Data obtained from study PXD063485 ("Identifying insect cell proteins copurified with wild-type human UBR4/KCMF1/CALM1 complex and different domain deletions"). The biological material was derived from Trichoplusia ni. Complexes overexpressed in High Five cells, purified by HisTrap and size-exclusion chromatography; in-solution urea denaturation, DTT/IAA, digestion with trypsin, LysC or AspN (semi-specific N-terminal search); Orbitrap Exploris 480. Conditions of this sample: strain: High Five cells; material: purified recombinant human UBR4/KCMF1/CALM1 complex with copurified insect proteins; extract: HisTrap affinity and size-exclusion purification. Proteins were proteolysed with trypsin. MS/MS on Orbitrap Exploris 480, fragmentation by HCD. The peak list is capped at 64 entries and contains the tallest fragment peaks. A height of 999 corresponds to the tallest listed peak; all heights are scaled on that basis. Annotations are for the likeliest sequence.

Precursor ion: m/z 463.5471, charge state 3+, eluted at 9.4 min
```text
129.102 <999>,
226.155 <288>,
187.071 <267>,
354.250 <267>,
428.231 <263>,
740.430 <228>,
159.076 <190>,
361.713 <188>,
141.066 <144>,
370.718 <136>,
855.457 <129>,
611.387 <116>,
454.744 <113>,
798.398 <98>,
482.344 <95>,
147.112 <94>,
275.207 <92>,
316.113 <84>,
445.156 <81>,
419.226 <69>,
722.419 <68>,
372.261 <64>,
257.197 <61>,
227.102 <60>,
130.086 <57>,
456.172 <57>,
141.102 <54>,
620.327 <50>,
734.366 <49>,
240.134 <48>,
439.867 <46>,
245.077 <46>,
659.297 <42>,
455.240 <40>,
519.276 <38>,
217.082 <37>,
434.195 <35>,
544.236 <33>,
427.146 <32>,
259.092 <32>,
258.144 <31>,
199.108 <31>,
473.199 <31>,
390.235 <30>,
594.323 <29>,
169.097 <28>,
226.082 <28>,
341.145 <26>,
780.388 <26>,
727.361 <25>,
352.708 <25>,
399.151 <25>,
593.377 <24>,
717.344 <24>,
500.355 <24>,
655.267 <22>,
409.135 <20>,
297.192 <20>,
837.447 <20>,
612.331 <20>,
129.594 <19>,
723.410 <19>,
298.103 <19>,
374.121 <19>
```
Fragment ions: y1-H2O+ at 129.10, y2-NH3++ at 129.59, y1-NH3+ at 130.09, a2+ at 141.10, y1+ at 147.11, b2+ at 169.10, y2-H2O+ at 257.20, y2+ at 275.21, y3+ at 390.24, y11+++ at 439.87, y4+ at 519.28, y5+ at 620.33, b6+ at 655.27, y11++ at 659.30, y6-NH3+ at 717.34, y6+ at 734.37
Proposed peptide: APENDQNTEDKK, fairly confident
Formula: C55H89N17O25 | Calculated monoisotopic mass: 1387.6216 Da | Share of listed intensity explained: 31% | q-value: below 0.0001 | Protein: Biorientation of chromosomes in cell division protein 1-like 1 isoform X1 (LOC113494958, A0A7E5VM79) | Protein positions: 407-418 | Taxon: Trichoplusia ni | Order not fixed by the main ion series: E3-Q6